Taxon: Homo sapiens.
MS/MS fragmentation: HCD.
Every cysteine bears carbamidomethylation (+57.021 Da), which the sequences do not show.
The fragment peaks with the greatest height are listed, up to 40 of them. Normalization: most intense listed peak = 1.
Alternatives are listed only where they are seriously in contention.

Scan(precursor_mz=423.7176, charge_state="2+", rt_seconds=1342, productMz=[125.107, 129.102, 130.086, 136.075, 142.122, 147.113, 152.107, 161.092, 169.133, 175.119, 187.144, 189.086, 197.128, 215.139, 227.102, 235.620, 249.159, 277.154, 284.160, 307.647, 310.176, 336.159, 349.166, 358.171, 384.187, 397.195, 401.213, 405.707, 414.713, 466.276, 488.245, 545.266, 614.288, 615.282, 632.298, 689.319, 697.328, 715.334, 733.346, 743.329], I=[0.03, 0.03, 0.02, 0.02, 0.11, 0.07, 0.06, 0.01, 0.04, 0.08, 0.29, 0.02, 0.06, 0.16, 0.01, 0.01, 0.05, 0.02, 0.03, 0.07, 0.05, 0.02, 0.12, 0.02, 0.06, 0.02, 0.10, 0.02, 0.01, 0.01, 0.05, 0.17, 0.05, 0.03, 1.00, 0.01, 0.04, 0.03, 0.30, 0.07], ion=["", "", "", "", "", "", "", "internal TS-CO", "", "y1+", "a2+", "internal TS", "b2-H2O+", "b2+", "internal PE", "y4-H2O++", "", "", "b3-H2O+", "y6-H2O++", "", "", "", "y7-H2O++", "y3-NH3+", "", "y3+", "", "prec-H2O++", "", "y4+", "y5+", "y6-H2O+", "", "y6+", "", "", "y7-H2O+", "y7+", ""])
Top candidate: LTSGSPER, near certain
Mods: none
Precursor error: -4.3 ppm
Bond coverage: 6 of 7